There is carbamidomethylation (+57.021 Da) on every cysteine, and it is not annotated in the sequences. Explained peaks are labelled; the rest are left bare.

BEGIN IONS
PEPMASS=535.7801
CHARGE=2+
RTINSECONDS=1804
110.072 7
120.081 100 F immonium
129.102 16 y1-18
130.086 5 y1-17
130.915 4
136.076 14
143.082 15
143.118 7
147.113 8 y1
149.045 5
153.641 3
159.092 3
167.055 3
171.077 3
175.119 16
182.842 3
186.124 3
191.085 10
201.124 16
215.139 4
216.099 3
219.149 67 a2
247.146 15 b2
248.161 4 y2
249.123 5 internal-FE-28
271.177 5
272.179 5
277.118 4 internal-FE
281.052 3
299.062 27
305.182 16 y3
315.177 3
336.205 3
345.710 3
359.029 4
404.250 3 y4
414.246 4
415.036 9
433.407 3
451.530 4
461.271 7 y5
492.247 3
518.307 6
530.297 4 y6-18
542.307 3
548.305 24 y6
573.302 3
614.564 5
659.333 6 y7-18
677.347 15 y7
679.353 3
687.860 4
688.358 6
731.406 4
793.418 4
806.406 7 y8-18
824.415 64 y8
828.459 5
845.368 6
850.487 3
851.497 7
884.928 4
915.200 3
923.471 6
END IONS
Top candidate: FVFESGVGTK, firm
Chemical formula: C50H75N11O15
Precursor error: +1.2 ppm
Explained intensity: 58%
Backbone bonds with an ion: 8 of 9
From protein: Elongation factor 3A (YEF3, P16521)
Protein positions: 511-520
Specificity: one end was not made by the enzyme
Residues the ladder does not order: F1-V2

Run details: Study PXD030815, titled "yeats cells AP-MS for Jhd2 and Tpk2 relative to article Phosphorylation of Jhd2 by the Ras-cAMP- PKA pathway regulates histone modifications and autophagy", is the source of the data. The sample derives from Saccharomyces cerevisiae. Yeast grown in YPD to OD600 1.0; bead-beater lysis; anti-FLAG or IgG bead pull-down of tagged bait; on-bead reduction, alkylation, trypsin digestion; C18 desalting; nanoLC (PepMap C18, 70 min gradient) on Q Exactive HF, DDA; Proteome Discoverer search with phosphosites. Protease used: trypsin. These are HCD spectra acquired on Q Exactive HF.